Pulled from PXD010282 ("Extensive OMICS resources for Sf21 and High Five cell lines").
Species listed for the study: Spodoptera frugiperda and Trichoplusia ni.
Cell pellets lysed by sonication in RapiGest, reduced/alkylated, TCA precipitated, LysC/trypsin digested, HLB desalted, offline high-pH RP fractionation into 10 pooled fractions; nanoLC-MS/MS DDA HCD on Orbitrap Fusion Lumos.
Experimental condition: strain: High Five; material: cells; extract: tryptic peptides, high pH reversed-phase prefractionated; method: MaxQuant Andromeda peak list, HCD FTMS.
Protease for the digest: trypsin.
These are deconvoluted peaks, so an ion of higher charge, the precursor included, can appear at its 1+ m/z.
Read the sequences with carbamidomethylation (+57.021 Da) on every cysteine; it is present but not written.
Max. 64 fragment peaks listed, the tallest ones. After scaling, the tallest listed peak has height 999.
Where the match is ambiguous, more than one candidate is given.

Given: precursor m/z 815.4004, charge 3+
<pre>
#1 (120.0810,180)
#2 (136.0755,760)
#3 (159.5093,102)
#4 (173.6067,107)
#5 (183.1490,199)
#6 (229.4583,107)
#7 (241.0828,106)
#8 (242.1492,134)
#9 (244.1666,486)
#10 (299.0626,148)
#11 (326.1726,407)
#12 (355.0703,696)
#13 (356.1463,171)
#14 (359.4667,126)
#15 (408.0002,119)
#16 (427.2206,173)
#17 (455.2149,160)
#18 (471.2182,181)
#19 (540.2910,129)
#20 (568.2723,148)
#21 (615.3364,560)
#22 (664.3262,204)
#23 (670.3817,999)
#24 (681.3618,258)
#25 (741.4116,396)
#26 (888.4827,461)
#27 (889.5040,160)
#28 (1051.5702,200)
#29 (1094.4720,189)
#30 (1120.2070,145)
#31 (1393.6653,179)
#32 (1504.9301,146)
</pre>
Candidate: LQDNPIPLDEEEYFAPVTEPK
How sure: 0.90
Modifications: none; Molecular formula: C111H166N24O38; Monoisotopic mass: 2443.1795 Da; Explained intensity: 60%; Backbone bonds with an ion: 9 of 20; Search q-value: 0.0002; Source protein: SUN domain-containing ossification factor (LOC113501335, A0A7E5WC88); Protein's organism: Trichoplusia ni; Precursor neutral mass: 2443.179 Da
Marked peaks:
  244.1666 y2
  670.3817 y6
  741.4116 y7
  888.4827 y8
  242.1492 b2
  471.2182 b4
  568.2723 b5
  681.3618 b6
  1393.6653 b12
  664.3262 b6-NH3
  326.1726 int. PLD
  427.2206 int. PVTE
  455.2149 int. PLDE
  120.0810 imm(F)
  136.0755 imm(Y)